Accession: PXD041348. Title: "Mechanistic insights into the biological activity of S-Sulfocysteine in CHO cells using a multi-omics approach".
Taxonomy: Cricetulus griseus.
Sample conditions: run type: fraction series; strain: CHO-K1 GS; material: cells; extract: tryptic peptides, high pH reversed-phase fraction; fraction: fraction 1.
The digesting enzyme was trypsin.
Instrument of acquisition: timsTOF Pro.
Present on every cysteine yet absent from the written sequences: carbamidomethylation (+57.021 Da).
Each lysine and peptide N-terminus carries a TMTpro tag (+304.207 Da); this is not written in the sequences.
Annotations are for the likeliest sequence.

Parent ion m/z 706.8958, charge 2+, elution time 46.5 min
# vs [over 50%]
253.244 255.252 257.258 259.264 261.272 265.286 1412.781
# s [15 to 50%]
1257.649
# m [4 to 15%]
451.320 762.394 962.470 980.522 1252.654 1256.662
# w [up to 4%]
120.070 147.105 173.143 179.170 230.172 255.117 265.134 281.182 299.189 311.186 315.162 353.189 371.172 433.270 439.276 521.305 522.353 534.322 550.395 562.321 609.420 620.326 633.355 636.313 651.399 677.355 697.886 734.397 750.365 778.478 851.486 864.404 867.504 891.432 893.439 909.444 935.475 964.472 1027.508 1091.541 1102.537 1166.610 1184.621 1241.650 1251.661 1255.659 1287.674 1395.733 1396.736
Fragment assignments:
| m/z | ion |
|---|---|
| 451.320 | y1 +K |
| 522.353 | y2 +A |
| 651.399 | y3 +E |
| 851.486 | y5 +AE |
| 980.522 | y6 +E |
| 433.270 | b1 +Q |
| 562.321 | b2 +E |
| 633.355 | b3 +A |
| 762.394 | b4 +E |
| 891.432 | b5 +E |
| 962.470 | b6 +A |
| 534.322 | a2 |
| 734.397 | a4 |
| 697.886 | parent-18(2+) |
| 1412.781 | parent |
Peptide call: QEAEEAK, very likely
Modified residues: only the fixed ones
Monoisotopic mass: 1411.7804 Da
Error: -2.4 ppm
Matched intensity: 20%
Cleavages seen: 6 of 6
Measured neutral mass: 1411.777 Da